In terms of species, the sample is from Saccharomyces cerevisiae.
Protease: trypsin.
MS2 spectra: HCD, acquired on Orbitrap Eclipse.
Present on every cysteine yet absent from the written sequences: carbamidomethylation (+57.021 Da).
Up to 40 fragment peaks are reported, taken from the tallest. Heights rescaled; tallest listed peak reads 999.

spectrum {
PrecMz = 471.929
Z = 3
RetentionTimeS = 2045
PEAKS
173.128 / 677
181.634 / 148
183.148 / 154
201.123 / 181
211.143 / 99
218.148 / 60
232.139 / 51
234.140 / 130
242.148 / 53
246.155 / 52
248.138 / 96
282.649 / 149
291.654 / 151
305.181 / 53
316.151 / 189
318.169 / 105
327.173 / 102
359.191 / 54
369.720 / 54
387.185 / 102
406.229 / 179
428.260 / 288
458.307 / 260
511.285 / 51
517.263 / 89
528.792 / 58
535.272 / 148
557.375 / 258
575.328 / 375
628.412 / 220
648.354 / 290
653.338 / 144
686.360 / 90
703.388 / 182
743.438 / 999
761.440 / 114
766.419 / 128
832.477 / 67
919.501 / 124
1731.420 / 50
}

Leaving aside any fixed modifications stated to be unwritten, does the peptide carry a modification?
None to report.

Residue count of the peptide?
It contains 13 residues.

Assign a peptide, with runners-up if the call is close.
PLFHSAILETSAK
Estimated confidence: very high

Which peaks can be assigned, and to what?
a2 at 183.148, y2-NH3 at 201.123, b2 at 211.143, y2 at 218.148, b4²⁺ at 248.138, b5-H2O²⁺ at 282.649, b5²⁺ at 291.654, y3 at 305.181, b6-H2O²⁺ at 318.169, b6²⁺ at 327.173, y4 at 406.229, y5-H2O at 517.263, y10²⁺ at 528.792, y5 at 535.272, y6 at 648.354, b6 at 653.338, y7-H2O at 743.438, y7 at 761.440, b7 at 766.419, y8 at 832.477, y9 at 919.501

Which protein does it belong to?
Aspartyl aminopeptidase 4 (APE4, P38821), residues 343 to 355.

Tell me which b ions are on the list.
b2, b4, b5, b6 and b7.